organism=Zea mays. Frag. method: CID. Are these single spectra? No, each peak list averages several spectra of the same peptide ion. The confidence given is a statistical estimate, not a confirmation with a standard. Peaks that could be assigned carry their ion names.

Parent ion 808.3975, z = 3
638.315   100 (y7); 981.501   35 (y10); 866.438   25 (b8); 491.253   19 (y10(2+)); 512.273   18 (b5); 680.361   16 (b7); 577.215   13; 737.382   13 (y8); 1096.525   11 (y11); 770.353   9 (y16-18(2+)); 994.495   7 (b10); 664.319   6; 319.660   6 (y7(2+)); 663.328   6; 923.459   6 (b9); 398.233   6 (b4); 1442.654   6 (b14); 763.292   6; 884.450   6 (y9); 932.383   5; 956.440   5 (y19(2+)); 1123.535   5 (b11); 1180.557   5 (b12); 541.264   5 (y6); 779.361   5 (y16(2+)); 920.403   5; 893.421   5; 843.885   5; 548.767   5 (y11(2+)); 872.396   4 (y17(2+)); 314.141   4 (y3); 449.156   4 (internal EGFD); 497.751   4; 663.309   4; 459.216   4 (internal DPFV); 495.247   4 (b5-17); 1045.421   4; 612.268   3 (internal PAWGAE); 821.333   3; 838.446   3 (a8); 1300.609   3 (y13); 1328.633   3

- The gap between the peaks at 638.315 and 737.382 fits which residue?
  The residue mass of valine (V) is 99.068, which matches the gap of 99.067.

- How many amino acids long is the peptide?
  The peptide is 24 residues long.

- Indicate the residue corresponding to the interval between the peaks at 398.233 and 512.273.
  Observed 114.040, residue mass 114.043, matched to asparagine (N).

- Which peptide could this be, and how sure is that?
  VQAVNPAWGAEGFDPFVPGGIASH
P(correct): 0.99
Competing matches: nothing close